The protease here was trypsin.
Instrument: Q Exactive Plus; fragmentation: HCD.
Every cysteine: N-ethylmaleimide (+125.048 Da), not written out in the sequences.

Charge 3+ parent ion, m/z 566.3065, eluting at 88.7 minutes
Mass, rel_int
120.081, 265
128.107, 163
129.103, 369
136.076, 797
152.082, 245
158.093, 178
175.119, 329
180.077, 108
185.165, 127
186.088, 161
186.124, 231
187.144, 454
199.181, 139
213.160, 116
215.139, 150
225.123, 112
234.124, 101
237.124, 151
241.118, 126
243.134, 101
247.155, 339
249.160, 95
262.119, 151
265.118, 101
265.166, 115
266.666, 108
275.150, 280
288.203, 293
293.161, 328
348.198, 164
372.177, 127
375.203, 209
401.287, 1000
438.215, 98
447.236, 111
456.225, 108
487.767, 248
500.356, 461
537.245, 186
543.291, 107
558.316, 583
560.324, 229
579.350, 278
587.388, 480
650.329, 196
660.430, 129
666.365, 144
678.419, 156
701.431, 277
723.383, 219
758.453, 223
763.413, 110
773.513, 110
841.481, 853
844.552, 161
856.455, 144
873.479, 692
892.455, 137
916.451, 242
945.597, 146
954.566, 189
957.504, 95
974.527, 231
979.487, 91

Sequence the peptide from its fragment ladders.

The neutral mass of the precursor (m/z 566.3065, 3+) is 1695.898 Da.

y ions read from the C-terminal end; the starting point is water plus a proton (19.018):
y1 175.119: +156.101 = R
y2 288.203: +113.084 = L/I
y3 401.287: +113.084 = L/I
y4 500.356: +99.069 = V
y5 587.388: +87.032 = S
y6 701.431: +114.043 = N
y7 758.453: +57.022 = G
y8 873.479: +115.026 = tentatively D
y9 974.527: +101.048 = T
The whole peptide (MH+) lies 722.38 above the last y ion, matching a gap, left open

b series, N-terminal residue first, counted from a proton (1.007):
b2 186.124: +185.117 = tentatively G + K, order unknown
b4 447.236: +261.112 = tentatively F + N, order unknown
b5 560.324: +113.088 = L/I
b6 723.383: +163.059 = Y

What the steps support is <185.117><261.112>LYT<115.026>GNSVLLR; they leave the rest open. I and L are not distinguished.

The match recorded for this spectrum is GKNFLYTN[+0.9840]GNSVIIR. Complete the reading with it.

185.117 Da is GK, whose residues add up to 185.116.
261.112 Da is NF, whose residues add up to 261.111.
115.026 Da is N[+0.9840], whose residues add up to 115.027.
Total: 1695.894 Da calculated, 1695.898 Da from the precursor.

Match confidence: very strong
Ion assignments:
120.08  imm. F
136.08  imm. Y
158.09  y1-17
175.12  y1
185.17  int. VI-28
186.12  b2
213.16  int. VI
234.12  int. NF-28
237.12  int. YT-28
262.12  int. NF
265.12  int. YT
288.20  y2
375.20  int. NFL
401.29  y3
447.24  b4
487.77  y9^2+
500.36  y4
543.29  b5-17
560.32  b5
587.39  y5
701.43  y6
723.38  b6
758.45  y7
856.46  y8-17
873.48  y8
957.50  y9-17
974.53  y9